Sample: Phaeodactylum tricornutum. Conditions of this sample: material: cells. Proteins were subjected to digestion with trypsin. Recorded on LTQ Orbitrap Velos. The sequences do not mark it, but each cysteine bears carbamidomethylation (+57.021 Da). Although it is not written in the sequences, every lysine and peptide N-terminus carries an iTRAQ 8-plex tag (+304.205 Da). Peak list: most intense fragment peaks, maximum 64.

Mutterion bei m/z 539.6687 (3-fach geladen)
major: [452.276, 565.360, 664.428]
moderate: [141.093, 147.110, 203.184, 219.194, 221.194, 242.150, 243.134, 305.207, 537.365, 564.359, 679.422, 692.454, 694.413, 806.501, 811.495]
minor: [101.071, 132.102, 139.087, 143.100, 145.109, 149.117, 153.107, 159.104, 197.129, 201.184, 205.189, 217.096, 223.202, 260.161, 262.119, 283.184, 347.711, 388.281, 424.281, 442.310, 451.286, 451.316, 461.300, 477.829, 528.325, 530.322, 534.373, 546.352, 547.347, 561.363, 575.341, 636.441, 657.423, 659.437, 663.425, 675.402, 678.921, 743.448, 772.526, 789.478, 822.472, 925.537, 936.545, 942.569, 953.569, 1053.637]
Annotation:
132.102: y1 +L
260.161: y2 +Q
692.454: y3 +K
806.501: y4 +N
953.569: y5 +F
452.276: b1 +F
565.360: b2 +L
664.428: b3 +V
811.495: b4 +F
925.537: b5 +N
679.422: b6++ +K
743.448: b7++ +Q
242.150: y2-H2O
243.134: y2-NH3
789.478: y4-NH3
936.545: y5-NH3
547.347: b2-H2O
424.281: a1
537.365: a2
636.441: a3
561.363: int KQ
675.402: int NKQ
694.413: int FNK
822.472: int FNKQ
101.071: immonium Q
Best match: FLVFNKQL
Conf.: 0.99
Other contenders: none found
PTMs: only the fixed ones; Elemental formula: C64[13C]14H125N17[15N]2O17; Calculated mass: 1615.9911 Da; Error: -4.2 ppm; Cleavages seen: 7 of 7; From protein: Small ribosomal subunit protein bS6c (rps6, A0T0L0); Protein's organism: Phaeodactylum tricornutum; Precursor neutral mass: 1615.984 Da; Residues whose order the peaks leave open: none